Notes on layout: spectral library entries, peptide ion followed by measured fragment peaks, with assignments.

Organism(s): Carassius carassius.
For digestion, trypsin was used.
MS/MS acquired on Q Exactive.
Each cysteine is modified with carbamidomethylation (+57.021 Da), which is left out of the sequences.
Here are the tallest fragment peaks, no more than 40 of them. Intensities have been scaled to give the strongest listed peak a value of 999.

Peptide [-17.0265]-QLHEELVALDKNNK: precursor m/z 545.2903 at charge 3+
[155.241,21]
[157.134,51]
[159.112,30]
[162.482,35]
[162.524,55]
[162.535,30]
[246.506,31]
[252.921,30]
[260.966,36]
[328.455,35]
[362.182,185] <b3>
[366.206,70] <y6²⁺>
[366.576,39]
[375.197,64] <y3>
[386.396,41]
[402.225,44]
[413.267,60]
[418.710,91]
[470.582,55] <y12³⁺>
[491.224,101] <b4>
[502.715,53]
[503.296,76] <y4>
[506.232,49]
[601.293,83] <y5-NH3>
[618.320,380] <y5>
[620.262,678] <b5>
[650.124,101]
[705.363,83] <y12²⁺>
[706.359,210]
[731.401,207] <y6>
[733.350,936] <b6>
[744.376,57] <b13²⁺>
[802.440,317] <y7>
[832.421,307] <b7>
[903.458,100] <b8>
[1633.841,999] <precursor>
Confidence: 0.99